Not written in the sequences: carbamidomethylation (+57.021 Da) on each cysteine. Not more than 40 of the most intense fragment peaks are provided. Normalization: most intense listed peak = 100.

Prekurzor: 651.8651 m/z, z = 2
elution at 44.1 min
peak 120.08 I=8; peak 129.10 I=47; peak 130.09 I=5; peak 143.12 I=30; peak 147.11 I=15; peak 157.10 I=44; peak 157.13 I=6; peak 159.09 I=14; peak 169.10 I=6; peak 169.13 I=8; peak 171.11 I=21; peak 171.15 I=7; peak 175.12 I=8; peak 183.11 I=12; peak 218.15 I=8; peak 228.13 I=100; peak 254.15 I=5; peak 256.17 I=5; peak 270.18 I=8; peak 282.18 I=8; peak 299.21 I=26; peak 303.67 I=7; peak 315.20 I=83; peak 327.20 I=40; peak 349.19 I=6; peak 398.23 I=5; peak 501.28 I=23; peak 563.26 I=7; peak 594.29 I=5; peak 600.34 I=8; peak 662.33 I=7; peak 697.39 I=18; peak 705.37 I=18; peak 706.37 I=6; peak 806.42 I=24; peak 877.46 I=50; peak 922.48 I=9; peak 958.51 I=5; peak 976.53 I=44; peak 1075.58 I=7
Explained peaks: 228.13 is b3; 315.20 is y3; 877.46 is y8; 129.10 is a2; 976.53 is y9; 157.10 is b2; 327.20 is b4; 143.12 is internal VA-CO; 299.21 is a4; 806.42 is y7; 501.28 is y4; 171.11 is internal VA; 705.37 is y6; 147.11 is y1; 159.09 is imm. W; 270.18 is internal VAV; 120.08 is imm. F; 218.15 is y2; 169.10 is internal PA; 958.51 is y9-H2O; 130.09 is y1-NH3
Candidates:
1. GVAVVATGFWPAK	0.99
Modified residues: none; Chemical formula: C63H95N15O15; Calculated monoisotopic mass: 1301.7132 Da; Mass error: +1.9 ppm; Intensity explained: 81%; Backbone bonds with an ion: 10 of 12; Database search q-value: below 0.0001; Neutral mass: 1301.716 Da; Residues whose order the peaks leave open: G1-V2, G8-F9

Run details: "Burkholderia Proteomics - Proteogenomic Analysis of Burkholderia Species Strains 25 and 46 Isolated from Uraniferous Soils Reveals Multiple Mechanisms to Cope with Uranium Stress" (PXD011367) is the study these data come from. This one is from Burkholderia sp. H5.7(2011). Cell pellets lysed in SDS buffer with freeze-thaw and bead beating; SDS-PAGE lanes cut into four sections, in-gel trypsin digestion; nanoLC C18 60 min gradient, Q Exactive HF data-dependent MS/MS; three technical replicates. Sample details: strain: SRS-46; genome: SAMN08567954; material: cells; treatment: uranyl nitrate; dose: 1000 µM uranium; time: 1 day; medium: 4 M medium with 0.04% yeast extract. Protease used: trypsin.